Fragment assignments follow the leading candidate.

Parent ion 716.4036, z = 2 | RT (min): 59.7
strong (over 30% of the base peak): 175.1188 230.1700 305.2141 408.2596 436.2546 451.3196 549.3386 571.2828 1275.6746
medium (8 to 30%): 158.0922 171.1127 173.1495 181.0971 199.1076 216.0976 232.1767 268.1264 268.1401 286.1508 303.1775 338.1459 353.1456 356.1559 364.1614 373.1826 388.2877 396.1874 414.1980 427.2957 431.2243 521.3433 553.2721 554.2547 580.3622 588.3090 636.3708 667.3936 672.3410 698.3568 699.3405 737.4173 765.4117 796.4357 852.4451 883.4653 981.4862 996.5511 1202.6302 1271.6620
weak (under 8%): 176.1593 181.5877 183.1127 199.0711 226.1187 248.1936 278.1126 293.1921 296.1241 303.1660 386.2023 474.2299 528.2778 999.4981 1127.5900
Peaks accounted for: y1+ at 451.3196; y2+ at 580.3622; y3+ at 667.3936; y4+ at 796.4357; y5+ at 883.4653; y6+ at 996.5511; b1+ at 436.2546; b2+ at 549.3386; b3+ at 636.3708; b4+ at 765.4117; b5+ at 852.4451; b6+ at 981.4862; a1+ at 408.2596; a2+ at 521.3433; a4+ at 737.4173; whole tag at 305.2141
Peptide call: (tmtpro)-MLSESEK(tmtpro) - very high
PTMs: a TMTpro tag on the N-terminus and a TMTpro tag on K7
Elemental formula: C49[13C]14H108N10[15N]4O20S
Monoisotopic mass: 1430.7936 Da
Share of listed intensity explained: 36%
Backbone bonds with an ion: 6 of 6
Source protein: Utrophin (Utrn, E9Q6R7)
Location: 922-928
Neutral mass: 1430.793 Da
Residues whose order the peaks leave open: none

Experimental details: The sample was taken from Mus musculus. Experimental condition: material: chondrocytes; extract: total protein (unenriched); fraction: 04. Proteins were digested with trypsin. The spectra were recorded on Orbitrap Fusion Lumos.